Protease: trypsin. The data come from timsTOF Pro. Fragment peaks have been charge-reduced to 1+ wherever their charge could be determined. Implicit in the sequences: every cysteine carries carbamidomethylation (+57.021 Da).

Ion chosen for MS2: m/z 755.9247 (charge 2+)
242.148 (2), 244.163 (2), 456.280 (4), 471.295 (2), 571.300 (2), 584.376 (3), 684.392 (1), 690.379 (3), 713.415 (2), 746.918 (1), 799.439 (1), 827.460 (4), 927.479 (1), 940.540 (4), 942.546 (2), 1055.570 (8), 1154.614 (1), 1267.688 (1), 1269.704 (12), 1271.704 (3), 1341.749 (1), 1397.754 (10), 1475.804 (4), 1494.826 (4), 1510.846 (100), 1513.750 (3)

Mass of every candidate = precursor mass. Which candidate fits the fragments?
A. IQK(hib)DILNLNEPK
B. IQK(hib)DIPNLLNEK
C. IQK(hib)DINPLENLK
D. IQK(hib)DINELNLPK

Select D (IQK(hib)DINELNLPK).

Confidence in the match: fairly confident
Peak labels: b2 = 242.15; y2 = 244.16; b3 = 456.28; y4 = 471.30; b4 = 571.30; y5 = 584.38; b5 = 684.39; y11-H2O++ = 690.38; y6 = 713.42; precursor-H2O++ = 746.92; y7 = 827.46; b7 = 927.48; y8 = 940.54; y9 = 1055.57; b9 = 1154.61; b10 = 1267.69; y10 = 1269.70; y11 = 1397.75; precursor = 1510.85